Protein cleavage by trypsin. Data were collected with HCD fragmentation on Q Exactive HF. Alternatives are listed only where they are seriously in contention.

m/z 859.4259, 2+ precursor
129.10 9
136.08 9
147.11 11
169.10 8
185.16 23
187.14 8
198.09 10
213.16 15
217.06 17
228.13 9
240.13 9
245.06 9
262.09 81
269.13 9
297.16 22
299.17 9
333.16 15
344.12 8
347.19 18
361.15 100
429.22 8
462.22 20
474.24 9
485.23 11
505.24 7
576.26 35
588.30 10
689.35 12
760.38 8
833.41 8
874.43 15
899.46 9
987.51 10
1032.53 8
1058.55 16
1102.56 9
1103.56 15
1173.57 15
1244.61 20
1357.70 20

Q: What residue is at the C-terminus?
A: Lysine, written K.

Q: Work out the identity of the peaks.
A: y1-H2O+ (129.10), y1+ (147.11), int(VL-CO) (185.16), b2-CH4SO+ (198.09), int(VL) (213.16), int(LN) (228.13), b2-NH3+ (245.06), b2+ (262.09), b3-CH4SO+ (297.16), int(ALN) (299.17), a3+ (333.16), b3-NH3+ (344.12), y3+ (347.19), b3+ (361.15), y4+ (462.22), b4+ (474.24), y5+ (576.26), y6+ (689.35), y7+ (760.38), y8+ (874.43), y9+ (987.51), y10+ (1058.55), y11+ (1173.57), y12+ (1244.61), y13+ (1357.70)

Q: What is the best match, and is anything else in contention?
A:
- M[+15.9949]NVLADALNAINN[+0.9840]AEK (98%)

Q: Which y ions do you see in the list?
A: y1, y3, y4, y5, y6, y7, y8, y9, y10, y11, y12 and y13.

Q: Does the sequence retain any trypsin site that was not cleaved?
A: Missed cleavages: none.

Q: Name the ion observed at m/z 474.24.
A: The signal at m/z 474.24 is annotated b4+: the first 4 residues (MNVL), charge 1+.

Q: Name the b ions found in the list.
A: b2, b3 and b4.